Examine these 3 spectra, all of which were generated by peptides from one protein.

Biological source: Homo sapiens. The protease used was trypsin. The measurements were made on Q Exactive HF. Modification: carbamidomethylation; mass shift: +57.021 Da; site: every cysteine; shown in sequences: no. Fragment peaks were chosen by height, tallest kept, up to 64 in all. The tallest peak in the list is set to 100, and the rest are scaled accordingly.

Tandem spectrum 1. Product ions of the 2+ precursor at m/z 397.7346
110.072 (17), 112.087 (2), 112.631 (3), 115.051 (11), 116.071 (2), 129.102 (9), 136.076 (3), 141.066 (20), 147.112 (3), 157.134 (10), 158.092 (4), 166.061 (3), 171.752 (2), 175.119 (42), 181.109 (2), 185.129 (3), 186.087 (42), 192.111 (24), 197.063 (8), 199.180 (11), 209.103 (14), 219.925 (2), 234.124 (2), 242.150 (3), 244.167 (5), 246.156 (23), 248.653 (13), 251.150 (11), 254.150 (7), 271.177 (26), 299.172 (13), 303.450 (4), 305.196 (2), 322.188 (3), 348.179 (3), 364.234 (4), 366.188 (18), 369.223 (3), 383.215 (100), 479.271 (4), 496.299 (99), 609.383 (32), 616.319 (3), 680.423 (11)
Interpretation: GGALIHAR (99%)
What each peak is: imm. H 110.072 | imm. R-NH3 112.087 | b2 115.051 | int(AL-CO) 157.134 | a3 158.092 | y1 175.119 | int(HA-CO) 181.109 | int(AL) 185.129 | b3 186.087 | int(HA) 209.103 | int(GAL) 242.150 | y2 246.156 | y4(2+) 248.653 | int(IH) 251.150 | a4 271.177 | b4 299.172 | y5(2+) 305.196 | int(IHA) 322.188 | int(LIH) 364.234 | y3-NH3 366.188 | y7(2+) 369.223 | y3 383.215 | y4-NH3 479.271 | y4 496.299 | y5 609.383 | y6 680.423

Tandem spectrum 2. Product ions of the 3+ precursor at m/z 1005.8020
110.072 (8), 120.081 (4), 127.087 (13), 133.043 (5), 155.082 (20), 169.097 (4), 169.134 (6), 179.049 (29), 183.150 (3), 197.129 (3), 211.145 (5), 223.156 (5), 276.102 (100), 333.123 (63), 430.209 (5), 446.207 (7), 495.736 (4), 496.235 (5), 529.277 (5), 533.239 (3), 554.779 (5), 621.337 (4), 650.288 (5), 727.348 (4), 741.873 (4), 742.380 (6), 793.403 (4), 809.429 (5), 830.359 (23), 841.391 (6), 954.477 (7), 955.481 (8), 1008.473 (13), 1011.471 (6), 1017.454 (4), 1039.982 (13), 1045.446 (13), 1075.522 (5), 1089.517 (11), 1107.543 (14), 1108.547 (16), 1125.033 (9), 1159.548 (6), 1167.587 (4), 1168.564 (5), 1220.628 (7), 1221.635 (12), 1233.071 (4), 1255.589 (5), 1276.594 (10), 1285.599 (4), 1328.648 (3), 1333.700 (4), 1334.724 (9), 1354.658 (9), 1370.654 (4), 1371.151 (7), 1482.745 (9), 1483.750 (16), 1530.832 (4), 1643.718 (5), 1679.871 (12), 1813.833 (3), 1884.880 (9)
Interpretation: RGGICNGDGGTPLVCEGLAHGVASFSLGPC (99%)
What each peak is: imm. H 110.072 | imm. F 120.081 | int(GP-CO) 127.087 | imm. C(cam) 133.043 | int(GP) 155.082 | y1 179.049 | int(PL-CO) 183.150 | int(PL) 211.145 | y2 276.102 | y3 333.123 | y4 446.207 | y5 533.239 | b8 830.359 | b20(2+) 1011.471 | a11 1017.454 | b21(2+) 1039.982 | b11 1045.446 | b22(2+) 1089.517 | b23(2+) 1125.033 | b24-H2O(2+) 1159.548 | b25-H2O(2+) 1233.071 | b13 1255.589 | b26-H2O(2+) 1276.594 | b26(2+) 1285.599 | b14 1354.658 | b28(2+) 1370.654 | b28(2+) 13C 1371.151 | b16 1643.718 | b18 1813.833 | b19 1884.880

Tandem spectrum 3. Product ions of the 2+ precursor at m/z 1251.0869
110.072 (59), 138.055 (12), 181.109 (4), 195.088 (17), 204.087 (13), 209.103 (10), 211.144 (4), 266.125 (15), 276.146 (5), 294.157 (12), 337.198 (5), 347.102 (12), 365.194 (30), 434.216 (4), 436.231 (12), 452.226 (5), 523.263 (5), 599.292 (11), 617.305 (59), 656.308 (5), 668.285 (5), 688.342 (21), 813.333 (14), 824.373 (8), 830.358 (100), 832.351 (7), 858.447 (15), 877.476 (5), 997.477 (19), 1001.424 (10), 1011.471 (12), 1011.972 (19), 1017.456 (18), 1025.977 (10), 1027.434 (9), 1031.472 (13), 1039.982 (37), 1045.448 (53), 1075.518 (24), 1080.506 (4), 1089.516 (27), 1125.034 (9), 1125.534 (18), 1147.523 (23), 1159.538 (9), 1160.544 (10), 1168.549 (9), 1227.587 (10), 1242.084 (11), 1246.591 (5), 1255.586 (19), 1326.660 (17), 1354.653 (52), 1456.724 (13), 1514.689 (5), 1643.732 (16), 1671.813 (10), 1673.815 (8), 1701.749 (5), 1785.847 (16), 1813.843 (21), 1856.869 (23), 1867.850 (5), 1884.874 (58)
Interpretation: RGGICNGDGGTPLVCEGLAHGVASF (99%)
What each peak is: imm. H 110.072 | int(AH-CO) 181.109 | int(HG) 195.088 | int(AH) 209.103 | int(PL) 211.144 | int(AHG) 266.125 | int(HGV) 294.157 | int(CEG) 347.102 | int(AHGV) 365.194 | y6-H2O 599.292 | y6 617.305 | int(PLVCEG) 656.308 | y7 688.342 | b8-NH3 813.333 | b8 830.358 | y9 858.447 | b20(2+) 1011.471 | b20(2+) 13C 1011.972 | a11 1017.456 | b11-H2O 1027.434 | b21-NH3(2+) 1031.472 | b21(2+) 1039.982 | b11 1045.448 | b22-H2O(2+) 1080.506 | b22(2+) 1089.516 | b23(2+) 1125.034 | b23(2+) 13C 1125.534 | y11 1147.523 | b24-H2O(2+) 1159.538 | b24(2+) 1168.549 | a13 1227.587 | precursor-H2O(2+) 1242.084 | y12 1246.591 | b13 1255.586 | a14 1326.660 | b14 1354.653 | y14 1456.724 | b15 1514.689 | b16 1643.732 | y17 1671.813 | a18 1785.847 | b18 1813.843 | a19 1856.869 | b19-NH3 1867.850 | b19 1884.874

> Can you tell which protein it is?
Azurocidin (AZU1, P20160).

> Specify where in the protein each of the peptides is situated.
GGALIHAR (53-60), RGGICNGDGGTPLVCEGLAHGVASF (193-217), RGGICNGDGGTPLVCEGLAHGVASFSLGPC (193-222).

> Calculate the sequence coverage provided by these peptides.
They account for 38 of the protein's 251 residues (15%).